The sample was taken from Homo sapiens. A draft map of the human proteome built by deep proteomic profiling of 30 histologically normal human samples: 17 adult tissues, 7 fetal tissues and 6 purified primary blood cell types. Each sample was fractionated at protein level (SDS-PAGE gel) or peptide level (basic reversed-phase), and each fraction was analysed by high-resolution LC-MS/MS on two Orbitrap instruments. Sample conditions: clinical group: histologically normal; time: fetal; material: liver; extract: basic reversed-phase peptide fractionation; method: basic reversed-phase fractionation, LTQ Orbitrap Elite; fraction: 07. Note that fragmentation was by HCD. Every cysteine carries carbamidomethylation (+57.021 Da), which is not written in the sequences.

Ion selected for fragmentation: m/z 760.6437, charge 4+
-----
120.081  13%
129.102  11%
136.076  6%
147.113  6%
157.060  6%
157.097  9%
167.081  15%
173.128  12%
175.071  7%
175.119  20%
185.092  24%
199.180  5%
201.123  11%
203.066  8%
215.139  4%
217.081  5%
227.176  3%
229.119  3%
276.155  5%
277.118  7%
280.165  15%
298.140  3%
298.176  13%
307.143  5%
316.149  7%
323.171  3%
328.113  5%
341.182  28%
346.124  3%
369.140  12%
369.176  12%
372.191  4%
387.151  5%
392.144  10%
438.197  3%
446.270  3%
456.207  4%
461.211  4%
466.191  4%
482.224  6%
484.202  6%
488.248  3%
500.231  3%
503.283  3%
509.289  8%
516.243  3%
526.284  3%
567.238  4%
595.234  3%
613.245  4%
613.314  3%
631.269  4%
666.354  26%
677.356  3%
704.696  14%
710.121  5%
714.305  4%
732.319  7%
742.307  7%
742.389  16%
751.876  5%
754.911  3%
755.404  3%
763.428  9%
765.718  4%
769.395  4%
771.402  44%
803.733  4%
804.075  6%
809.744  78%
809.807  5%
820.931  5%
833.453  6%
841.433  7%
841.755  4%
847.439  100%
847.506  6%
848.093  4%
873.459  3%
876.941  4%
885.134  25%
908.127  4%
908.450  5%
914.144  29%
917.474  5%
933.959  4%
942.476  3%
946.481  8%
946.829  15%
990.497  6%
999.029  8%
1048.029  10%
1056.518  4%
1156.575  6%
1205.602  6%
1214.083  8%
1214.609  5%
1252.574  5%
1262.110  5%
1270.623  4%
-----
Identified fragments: y1 = 175.119, y12++ = 763.428, y12+++ = 509.289, y16++ = 999.029, y16+++ = 666.354, y17+++ = 704.696, y18+++ = 742.389, y19+++ = 771.402, y20+++ = 809.744, y21+++ = 847.439, y22+++ = 885.134, y23+++ = 914.144, y24++++ = 710.121, b2 = 203.066, b4 = 387.151, b5 = 500.231, b6 = 613.314, b11 = 1156.575, b12 = 1270.623, y12-NH3++ = 754.911, y17-NH3++ = 1048.029, y20-NH3++ = 1205.602, b4-H2O = 369.140, b5-H2O = 482.224, a2 = 175.071, PS-CO internal = 157.097, PS-H2O internal = 167.081, SI-CO internal = 173.128, PS internal = 185.092, IL-CO internal = 199.180, SI internal = 201.123, IL internal = 227.176, LD internal = 229.119, PSI-H2O internal = 280.165, LDS-H2O internal = 298.140, PSI internal = 298.176, LDS internal = 316.149, PSILD internal = 526.284
Candidate: SDPSILDSLDLNEDEREVLINNINRR (prob. 0.99)
Molecular formula: C126H211N39O48; Precursor mass error: +6.2 ppm; Matched intensity: 62%; From protein: Eukaryotic translation initiation factor 2 subunit 1 (EIF2S1, P05198); Organism: Homo sapiens; Measured neutral mass: 3038.546 Da